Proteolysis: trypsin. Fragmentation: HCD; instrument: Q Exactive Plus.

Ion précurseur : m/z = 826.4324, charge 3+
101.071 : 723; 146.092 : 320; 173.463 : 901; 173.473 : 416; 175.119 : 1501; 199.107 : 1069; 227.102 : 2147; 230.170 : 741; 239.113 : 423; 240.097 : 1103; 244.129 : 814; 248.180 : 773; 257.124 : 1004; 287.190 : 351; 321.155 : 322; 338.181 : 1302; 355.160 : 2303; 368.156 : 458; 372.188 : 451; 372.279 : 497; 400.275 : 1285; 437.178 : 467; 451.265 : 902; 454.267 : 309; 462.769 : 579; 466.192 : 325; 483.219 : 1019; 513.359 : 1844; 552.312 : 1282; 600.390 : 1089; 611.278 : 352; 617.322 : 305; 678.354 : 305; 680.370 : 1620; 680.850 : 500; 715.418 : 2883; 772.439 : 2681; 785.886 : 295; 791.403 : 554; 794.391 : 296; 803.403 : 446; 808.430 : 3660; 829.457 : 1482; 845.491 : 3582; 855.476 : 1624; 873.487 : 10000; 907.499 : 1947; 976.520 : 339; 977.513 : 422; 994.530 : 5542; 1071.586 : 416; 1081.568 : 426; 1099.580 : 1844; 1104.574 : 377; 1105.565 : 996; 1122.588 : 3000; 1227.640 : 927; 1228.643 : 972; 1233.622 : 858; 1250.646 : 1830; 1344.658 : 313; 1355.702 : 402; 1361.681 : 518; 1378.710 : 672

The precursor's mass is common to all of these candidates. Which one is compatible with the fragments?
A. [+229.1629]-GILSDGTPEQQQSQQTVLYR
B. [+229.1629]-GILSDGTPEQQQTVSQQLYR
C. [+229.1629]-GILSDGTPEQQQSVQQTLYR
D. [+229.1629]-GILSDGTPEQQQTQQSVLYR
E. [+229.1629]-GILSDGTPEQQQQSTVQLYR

C = [+229.1629]-GILSDGTPEQQQSVQQTLYR. Matched b and y fragment ions: 18 for A, 17 for B, 21 for C, 17 for D and 17 for E.

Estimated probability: 99%
Assignments: 101.071: imm. Q, 175.119: y1+, 199.107: internal TP, 227.102: internal PE, 230.170: cleaved tag, 257.124: internal QQ, 287.190: b1+, 321.155: y2-NH3+, 338.181: y2+, 355.160: internal PEQ, 372.279: a2+, 400.275: b2+, 451.265: y3+, 483.219: internal PEQQ, 513.359: b3+, 552.312: y4+, 600.390: b4+, 611.278: internal PEQQQ, 680.370: y5+, 680.850: y11-H2O++, 715.418: b5+, 772.439: b6+, 791.403: y6-NH3+, 794.391: y13-NH3++, 808.430: y6+, 845.491: a7+, 855.476: b7-H2O+, 873.487: b7+, 907.499: y7+, 976.520: y8-H2O+, 994.530: y8+, 1071.586: a9+, 1081.568: b9-H2O+, 1099.580: b9+, 1104.574: y9-H2O+, 1105.565: y9-NH3+, 1122.588: y9+, 1227.640: b10+, 1228.643: b10+ 13C, 1233.622: y10-NH3+, 1250.646: y10+, 1355.702: b11+, 1361.681: y11-NH3+, 1378.710: y11+